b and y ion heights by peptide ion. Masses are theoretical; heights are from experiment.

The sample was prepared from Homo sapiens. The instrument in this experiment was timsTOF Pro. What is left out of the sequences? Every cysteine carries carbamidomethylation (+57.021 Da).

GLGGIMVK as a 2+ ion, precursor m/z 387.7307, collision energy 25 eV
	228.134[0.11] (b_3)
	377.222[0.42] (y_3)
	490.306[0.33] (y_4)
	547.327[0.34] (y_5)
	604.349[1.00] (y_6)

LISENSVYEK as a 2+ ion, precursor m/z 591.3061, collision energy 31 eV
	227.175[0.16] (b_2)
	276.155[0.51] (y_2)
	314.207[0.26] (b_3)
	439.219[1.00] (y_3)
	538.287[0.24] (y_4)
	625.319[0.36] (y_5)
	739.362[0.22] (y_6)
	868.405[0.18] (y_7)
	955.437[0.91] (y_8)
	1068.521[0.22] (y_9)

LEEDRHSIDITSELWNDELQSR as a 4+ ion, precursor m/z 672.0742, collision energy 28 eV
	262.151[0.39] (y_2)
	372.177[1.00] (b_3)
	374.185[0.84] (y_6 2+)
	390.210[0.57] (y_3)
	431.207[0.28] (y_7 2+)
	503.294[0.73] (y_4)
	524.246[0.82] (y_8 2+)
	548.257[0.68] (b_9 2+)
	604.799[0.66] (b_10 2+)
	632.336[0.33] (y_5)
	645.310[0.70] (y_10 2+)
	655.323[0.31] (b_11 2+)
	698.839[0.06] (b_12 2+)
	747.363[0.56] (y_6)
	763.360[0.67] (b_13 2+)
	819.902[1.00] (b_14 2+)
	861.406[0.79] (y_7)
	867.396[0.13] (b_7)
	912.942[0.53] (b_15 2+)
	969.963[0.58] (b_16 2+)
	980.480[0.16] (b_8)
	1027.477[0.38] (b_17 2+)
	1047.485[0.33] (y_8)
	1091.998[0.34] (b_18 2+)
	1095.506[0.46] (b_9)
	1208.591[0.48] (b_10)

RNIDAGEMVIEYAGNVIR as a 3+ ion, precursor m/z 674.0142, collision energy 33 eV
	387.271[0.27] (y_3)
	444.206[0.43] (b_8 2+)
	493.740[0.38] (b_9 2+)
	499.262[0.35] (b_4)
	501.314[0.20] (y_4)
	558.336[1.00] (y_5)
	614.803[0.13] (b_11 2+)
	627.321[0.16] (b_6)
	629.373[0.52] (y_6)
	756.363[0.51] (b_7)
	792.436[0.19] (y_7)
	887.404[0.47] (b_8)
	921.479[0.42] (y_8)
	986.472[0.34] (b_9)
	1034.563[0.15] (y_9)
	1099.556[0.19] (b_10)
	1133.631[0.10] (y_10)
	1228.599[0.08] (b_11)